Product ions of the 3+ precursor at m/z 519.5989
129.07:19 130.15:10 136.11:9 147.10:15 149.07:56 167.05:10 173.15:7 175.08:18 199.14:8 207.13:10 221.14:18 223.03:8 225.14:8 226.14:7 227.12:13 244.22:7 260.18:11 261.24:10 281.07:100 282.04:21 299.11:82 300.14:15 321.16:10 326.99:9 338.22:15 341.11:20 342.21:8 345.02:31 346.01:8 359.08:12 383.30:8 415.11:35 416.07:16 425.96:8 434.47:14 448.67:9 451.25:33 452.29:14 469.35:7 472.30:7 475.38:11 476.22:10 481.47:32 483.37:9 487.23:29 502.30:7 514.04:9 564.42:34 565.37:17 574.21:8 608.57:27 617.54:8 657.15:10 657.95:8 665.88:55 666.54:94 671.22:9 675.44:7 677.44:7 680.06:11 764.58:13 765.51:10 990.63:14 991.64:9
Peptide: KDS(+79.97)RPESIIIYR
ID confidence: 0.75
Other candidates: KDSRPES(+79.97)IIIYR - 0.20
Neutral mass: 1555.775 Da
Peak identities for the first candidate: 665.88: y11-H3PO4++, 564.42: y4, 451.25: y3, 608.57: y10-H3PO4++, 175.08: y1, 338.22: y2, 990.63: y8, 227.12: b2-NH3, 764.58: y6, 321.16: y2-NH3, 991.64: y8 isotope, 136.11: immonium Y, 574.21: y9++, 244.22: b2, 469.35: b4-H3PO4, 677.44: y5

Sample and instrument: Taxon: Mus musculus. Mass spectrometer: Orbitrap Fusion Lumos. Fragment tolerance: 0.5 m/z.